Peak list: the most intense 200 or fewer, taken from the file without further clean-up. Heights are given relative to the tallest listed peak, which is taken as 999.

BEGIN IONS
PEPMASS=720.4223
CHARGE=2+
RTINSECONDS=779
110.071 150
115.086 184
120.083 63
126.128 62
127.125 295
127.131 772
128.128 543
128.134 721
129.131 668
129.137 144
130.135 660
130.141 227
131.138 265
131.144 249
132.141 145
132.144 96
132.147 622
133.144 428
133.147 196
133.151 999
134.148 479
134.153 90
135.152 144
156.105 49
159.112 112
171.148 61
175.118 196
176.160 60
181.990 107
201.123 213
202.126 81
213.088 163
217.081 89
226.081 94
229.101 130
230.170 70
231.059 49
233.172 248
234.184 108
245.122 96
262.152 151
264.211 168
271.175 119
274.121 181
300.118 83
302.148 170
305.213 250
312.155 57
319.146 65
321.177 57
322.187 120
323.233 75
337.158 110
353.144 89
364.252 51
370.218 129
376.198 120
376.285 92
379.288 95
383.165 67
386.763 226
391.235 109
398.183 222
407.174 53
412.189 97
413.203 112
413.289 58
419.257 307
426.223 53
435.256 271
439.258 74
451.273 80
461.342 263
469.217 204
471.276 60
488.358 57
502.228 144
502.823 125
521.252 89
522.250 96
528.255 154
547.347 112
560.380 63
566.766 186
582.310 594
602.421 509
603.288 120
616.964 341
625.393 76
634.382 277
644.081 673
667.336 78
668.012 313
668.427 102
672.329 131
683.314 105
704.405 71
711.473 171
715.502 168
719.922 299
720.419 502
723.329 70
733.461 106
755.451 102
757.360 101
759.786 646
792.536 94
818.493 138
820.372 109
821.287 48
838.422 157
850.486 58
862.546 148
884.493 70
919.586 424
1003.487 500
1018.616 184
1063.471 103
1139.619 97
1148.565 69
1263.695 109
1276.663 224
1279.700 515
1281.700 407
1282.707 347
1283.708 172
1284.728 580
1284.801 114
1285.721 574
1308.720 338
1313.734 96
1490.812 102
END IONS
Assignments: y1 +R at 175.12; y2 +S at 262.15; y5 +MAG at 521.25; y8 +LGF at 838.42; b3 +(tmtpro)-ALI at 602.42; b4 +L at 715.50; b6 +GF at 919.59; y2-NH3 at 245.12; y3-NH3 at 302.15; a2 at 461.34; prec++ at 720.42; imm F at 120.08; intact tag at 305.21; reporter at 126.13; reporter at 127.13; reporter at 127.13; reporter at 128.13; reporter at 128.13; reporter at 129.13; reporter at 129.14; reporter at 130.14; reporter at 130.14; reporter at 131.14; reporter at 131.14; reporter at 132.14; reporter at 132.14; reporter at 132.15; reporter at 133.14; reporter at 133.15; reporter at 133.15; reporter at 134.15; reporter at 134.15; reporter at 135.15
Candidate: (tmtpro)-ALILGFMAGSR [0.90]
Mods: a TMTpro tag on the N-terminus; Elemental formula: C59[13C]7H111N15[15N]2O16S; Theoretical neutral mass: 1438.8291 Da; Precursor error: +0.7 ppm; Share of listed intensity explained: 40%; Bond coverage: 5 of 10; Organism: Homo sapiens; Precursor neutral mass: 1438.830 Da; Order taken from the database: A1-I3, G5-F6, M7-G9

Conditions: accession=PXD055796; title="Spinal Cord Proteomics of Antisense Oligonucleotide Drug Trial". The specimen is from Homo sapiens. Conditions of this sample: run type: fraction series; material: spinal cord tissue; extract: high-pH reversed-phase peptide fraction; fraction: 57. Proteins were subjected to digestion with trypsin. The spectra come from Orbitrap Astral, and fragmentation was by HCD.